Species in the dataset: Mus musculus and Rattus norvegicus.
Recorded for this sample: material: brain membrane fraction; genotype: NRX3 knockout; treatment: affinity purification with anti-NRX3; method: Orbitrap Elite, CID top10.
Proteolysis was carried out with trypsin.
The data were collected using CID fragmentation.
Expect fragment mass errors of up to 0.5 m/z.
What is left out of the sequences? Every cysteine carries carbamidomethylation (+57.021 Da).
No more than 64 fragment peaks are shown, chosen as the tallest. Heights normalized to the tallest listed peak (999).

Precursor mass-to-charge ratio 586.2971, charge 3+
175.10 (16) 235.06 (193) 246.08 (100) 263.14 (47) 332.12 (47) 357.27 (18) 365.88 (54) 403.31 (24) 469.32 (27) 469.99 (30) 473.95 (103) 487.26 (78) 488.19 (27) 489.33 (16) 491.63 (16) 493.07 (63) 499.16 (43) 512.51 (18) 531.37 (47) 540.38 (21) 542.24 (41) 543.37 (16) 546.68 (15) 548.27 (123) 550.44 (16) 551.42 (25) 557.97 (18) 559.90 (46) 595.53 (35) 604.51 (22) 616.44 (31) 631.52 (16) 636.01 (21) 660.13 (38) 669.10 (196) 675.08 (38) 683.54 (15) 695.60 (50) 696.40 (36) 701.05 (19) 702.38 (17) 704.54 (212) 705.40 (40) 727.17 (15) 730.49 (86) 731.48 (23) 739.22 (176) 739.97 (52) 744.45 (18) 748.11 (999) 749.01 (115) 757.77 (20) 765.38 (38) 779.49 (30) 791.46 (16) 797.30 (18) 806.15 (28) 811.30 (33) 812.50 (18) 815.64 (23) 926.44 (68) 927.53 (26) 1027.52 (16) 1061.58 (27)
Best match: DFSAFKDTDNELKVK 99%
Modified residues: none | Formula: C78H121N19O27 | Calculated monoisotopic mass: 1755.8679 Da | Error: +0.9 ppm | Intensity explained: 70% | Bonds covered: 12 of 14 | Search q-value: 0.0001
Matched peaks:
- 246.08: y2
- 487.26: y4
- 616.44: y5
- 730.49: y6
- 365.88: y6²⁺
- 473.95: y8²⁺
- 1061.58: y9
- 531.37: y9²⁺
- 595.53: y10²⁺
- 669.10: y11²⁺
- 704.54: y12²⁺
- 748.11: y13²⁺
- 548.27: y14³⁺
- 263.14: b2
- 811.30: b7
- 636.01: b11²⁺
- 806.15: b14²⁺
- 469.32: y4-H2O
- 332.12: b3-H2O
- 235.06: a2
- 739.22: y13-H2O²⁺ or y13-NH3²⁺
- 488.19: y4 13C
- 731.48: y6 13C
- 812.50: b7 13C